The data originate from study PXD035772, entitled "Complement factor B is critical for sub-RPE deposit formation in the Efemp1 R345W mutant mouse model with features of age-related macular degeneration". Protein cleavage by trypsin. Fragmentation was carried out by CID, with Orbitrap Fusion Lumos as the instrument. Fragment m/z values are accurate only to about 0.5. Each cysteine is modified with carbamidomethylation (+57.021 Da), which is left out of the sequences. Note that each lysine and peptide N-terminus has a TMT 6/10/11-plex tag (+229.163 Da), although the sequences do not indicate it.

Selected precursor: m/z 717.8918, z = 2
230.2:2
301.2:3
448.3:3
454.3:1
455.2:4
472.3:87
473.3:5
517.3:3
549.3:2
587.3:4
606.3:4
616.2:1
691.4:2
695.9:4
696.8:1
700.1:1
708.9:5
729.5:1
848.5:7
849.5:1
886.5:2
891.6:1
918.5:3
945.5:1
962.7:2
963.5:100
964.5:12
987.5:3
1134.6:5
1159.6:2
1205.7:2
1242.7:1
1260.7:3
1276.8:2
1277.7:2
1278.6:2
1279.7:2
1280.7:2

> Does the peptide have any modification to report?
No, there is none to report.

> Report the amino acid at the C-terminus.
Residue: arginine (R).

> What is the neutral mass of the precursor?
1433.769 Da, calculated as (m/z − 1.00728) × 2.

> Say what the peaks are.
472.3,y4
587.3,y5
886.5,y8
987.5,y9
1134.6,y10
301.2,b1
448.3,b2
549.3,b3
606.3,b4
848.5,b6
963.5,b7
1159.6,b9
1260.7,b10
455.2,y4-NH3
945.5,b7-H2O
1242.7,b10-H2O
708.9,precursor-H2O^2
473.3,y4 iso1
849.5,b6 iso1
964.5,b7 iso1

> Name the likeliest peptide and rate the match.
  AFTGIEDPVTR: 99%